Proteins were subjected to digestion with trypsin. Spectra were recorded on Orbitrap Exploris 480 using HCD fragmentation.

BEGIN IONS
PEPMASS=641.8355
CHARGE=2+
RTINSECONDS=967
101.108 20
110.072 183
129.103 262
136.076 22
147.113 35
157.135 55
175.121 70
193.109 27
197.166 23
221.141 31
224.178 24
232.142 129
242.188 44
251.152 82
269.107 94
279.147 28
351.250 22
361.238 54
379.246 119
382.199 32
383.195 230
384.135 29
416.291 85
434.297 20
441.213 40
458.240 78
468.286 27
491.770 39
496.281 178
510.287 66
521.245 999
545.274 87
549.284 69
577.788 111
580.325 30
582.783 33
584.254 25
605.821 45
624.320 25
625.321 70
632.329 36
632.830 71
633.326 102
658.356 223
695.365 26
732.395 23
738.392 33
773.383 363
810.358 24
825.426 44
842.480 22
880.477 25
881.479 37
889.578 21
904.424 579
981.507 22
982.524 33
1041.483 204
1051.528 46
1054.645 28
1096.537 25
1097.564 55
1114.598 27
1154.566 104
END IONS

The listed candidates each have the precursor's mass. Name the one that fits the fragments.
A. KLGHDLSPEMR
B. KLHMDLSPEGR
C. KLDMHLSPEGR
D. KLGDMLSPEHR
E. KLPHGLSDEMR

Best fit: B
Matched fragment ions of the b and y series: 6 for A, 18 for B, 14 for C, 10 for D and 6 for E.

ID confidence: 0.99
Annotation: a1 = 101.11 | imm. H = 110.07 | y1 = 175.12 | b2-H2O = 224.18 | y2 = 232.14 | b2 = 242.19 | internal LH = 251.15 | internal HM = 269.11 | a3 = 351.25 | b3-H2O = 361.24 | b3 = 379.25 | internal HMD = 384.14 | y4-NH3 = 441.21 | y4 = 458.24 | b4 = 510.29 | y9^2 = 521.25 | y5 = 545.27 | y10^2 = 577.79 | b5 = 625.32 | precursor-H2O^2 = 632.83 | precursor-NH3^2 = 633.33 | y6 = 658.36 | b6 = 738.39 | y7 = 773.38 | b7 = 825.43 | y8 = 904.42 | y9 = 1041.48 | b9 = 1051.53 | y10 = 1154.57